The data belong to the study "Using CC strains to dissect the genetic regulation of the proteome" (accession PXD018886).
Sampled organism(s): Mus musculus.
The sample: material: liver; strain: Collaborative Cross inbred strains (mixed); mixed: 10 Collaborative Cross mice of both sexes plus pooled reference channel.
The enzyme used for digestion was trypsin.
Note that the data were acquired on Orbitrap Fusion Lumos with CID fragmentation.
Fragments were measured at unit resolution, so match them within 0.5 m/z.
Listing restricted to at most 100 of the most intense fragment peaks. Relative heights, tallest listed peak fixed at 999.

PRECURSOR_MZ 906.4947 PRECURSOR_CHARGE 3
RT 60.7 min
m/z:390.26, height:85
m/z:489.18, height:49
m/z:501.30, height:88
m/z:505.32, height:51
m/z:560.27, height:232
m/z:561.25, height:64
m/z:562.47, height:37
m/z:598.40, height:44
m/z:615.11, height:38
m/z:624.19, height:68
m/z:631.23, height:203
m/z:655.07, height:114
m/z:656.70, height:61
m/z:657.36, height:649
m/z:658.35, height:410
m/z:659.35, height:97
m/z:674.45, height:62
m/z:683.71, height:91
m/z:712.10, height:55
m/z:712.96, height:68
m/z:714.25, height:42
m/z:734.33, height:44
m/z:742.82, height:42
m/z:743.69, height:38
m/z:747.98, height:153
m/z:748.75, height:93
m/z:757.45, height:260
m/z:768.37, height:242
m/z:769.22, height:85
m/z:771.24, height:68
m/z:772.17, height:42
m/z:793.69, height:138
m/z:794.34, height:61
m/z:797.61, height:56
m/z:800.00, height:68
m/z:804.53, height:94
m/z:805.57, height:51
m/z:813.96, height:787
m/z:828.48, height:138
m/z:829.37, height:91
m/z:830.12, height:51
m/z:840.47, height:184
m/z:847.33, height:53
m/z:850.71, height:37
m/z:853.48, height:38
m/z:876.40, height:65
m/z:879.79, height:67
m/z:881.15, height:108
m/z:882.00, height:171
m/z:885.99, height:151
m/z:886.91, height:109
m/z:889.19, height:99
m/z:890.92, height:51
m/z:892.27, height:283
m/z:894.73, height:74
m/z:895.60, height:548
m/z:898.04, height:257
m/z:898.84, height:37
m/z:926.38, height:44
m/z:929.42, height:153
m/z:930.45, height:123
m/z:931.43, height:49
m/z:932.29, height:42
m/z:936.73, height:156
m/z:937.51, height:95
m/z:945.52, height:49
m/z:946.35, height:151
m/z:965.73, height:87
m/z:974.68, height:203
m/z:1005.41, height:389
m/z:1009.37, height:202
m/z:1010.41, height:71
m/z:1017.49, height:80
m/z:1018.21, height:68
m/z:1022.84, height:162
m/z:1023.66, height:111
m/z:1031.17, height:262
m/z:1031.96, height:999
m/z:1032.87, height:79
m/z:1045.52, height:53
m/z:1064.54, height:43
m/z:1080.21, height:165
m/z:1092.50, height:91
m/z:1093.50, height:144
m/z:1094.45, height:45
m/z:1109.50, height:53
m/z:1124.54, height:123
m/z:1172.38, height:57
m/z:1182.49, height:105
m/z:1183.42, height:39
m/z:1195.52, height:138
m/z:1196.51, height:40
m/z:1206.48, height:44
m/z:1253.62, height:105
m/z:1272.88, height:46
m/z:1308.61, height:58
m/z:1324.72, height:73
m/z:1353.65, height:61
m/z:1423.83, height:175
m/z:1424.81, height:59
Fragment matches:
* 560.27 = y3+
* 657.36 = y4+
* 828.48 = y6+
* 929.42 = y7+
* 1092.50 = y8+
* 501.30 = b3+
* 926.38 = b8+
* 683.71 = b12++
* 1031.17 = b18++
* 1045.52 = b9-H2O+
* 747.98 = b13-H2O++
* 804.53 = b14-H2O++
* 885.99 = b15-H2O++
* 561.25 = y3+ iso1
* 829.37 = y6+ iso1
Best candidate: [TMT6plex]-GVDIVVGGHSNTFLYTGNPPSK[TMT6plex] - 90%
Mods: a TMT 6/10/11-plex tag on the N-terminus and a TMT 6/10/11-plex tag on K22
Molecular formula: C117[13C]8H195N29[15N]2O36
Calculated mass: 2716.4590 Da
Precursor error: +1.2 ppm
Backbone bonds with an ion: 8 of 21
Observed mass: 2716.462 Da